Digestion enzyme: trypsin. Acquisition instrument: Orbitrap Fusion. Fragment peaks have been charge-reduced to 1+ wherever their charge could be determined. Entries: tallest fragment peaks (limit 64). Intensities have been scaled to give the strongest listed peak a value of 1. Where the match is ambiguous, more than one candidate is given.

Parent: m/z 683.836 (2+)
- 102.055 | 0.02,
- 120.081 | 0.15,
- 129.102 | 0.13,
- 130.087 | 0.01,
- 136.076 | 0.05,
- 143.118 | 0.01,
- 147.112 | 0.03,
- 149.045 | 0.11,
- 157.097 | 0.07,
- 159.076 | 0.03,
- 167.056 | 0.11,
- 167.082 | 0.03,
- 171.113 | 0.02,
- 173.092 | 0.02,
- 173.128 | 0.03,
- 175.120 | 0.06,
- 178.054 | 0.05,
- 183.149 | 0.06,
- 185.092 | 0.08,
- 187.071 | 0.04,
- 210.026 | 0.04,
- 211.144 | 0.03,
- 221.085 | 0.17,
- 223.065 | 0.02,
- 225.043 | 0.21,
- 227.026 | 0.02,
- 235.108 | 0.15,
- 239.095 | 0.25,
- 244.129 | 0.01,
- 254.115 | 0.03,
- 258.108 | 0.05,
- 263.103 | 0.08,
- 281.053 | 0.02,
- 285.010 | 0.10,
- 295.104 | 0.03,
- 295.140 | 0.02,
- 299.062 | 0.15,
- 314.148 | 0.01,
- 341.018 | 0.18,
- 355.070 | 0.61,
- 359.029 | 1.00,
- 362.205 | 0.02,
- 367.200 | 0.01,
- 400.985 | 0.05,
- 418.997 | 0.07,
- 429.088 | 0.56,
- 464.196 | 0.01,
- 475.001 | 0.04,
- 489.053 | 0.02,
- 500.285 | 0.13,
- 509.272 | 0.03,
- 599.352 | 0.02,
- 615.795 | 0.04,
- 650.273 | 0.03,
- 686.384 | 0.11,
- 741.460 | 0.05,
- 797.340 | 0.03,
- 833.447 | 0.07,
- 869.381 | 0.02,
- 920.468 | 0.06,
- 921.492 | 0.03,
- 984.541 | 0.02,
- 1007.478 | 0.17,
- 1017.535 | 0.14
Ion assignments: 175.120 is y1 +R | 500.285 is y4 +PVE | 599.352 is y5 +V | 686.384 is y6 +S | 833.447 is y7 +F | 1017.535 is y9 +PS | 509.272 is y9^2 | 263.103 is b2 +DF | 235.108 is a2 | 102.055 is E immonium | 120.081 is F immonium
Best match: DFSPSFSVPVER
Estimated confidence: 0.99
Also possible: n/a
Modified residues: none; Intensity explained: 16%; Bond coverage: 7 of 11; Observed mass: 1365.657 Da; Order not fixed by the main ion series: D1-F2, P4-S5, P9-E11